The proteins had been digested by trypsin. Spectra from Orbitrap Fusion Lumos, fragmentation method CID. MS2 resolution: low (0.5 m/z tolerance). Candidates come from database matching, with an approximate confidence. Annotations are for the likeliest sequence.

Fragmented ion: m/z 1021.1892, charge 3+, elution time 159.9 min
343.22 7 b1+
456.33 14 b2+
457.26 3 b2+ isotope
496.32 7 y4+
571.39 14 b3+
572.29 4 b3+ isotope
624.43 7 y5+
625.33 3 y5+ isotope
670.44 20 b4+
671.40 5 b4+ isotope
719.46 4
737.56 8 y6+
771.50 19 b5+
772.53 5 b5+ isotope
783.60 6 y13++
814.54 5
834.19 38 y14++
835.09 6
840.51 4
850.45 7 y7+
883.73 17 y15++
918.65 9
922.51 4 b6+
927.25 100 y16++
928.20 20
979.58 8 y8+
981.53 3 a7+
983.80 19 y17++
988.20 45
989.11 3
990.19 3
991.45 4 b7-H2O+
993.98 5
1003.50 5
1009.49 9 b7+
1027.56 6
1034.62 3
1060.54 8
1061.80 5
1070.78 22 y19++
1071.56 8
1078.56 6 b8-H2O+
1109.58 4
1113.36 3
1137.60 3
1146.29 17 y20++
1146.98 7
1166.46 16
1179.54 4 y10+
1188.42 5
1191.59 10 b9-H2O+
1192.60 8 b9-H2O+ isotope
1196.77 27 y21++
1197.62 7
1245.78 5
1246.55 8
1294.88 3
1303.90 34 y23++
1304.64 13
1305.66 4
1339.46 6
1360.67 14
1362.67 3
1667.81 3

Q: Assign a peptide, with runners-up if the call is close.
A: [TMT6plex]-LLDVTC[Trioxidation]SSLSVTQEEAEELLQALHR
Estimated confidence: fairly confident, 90%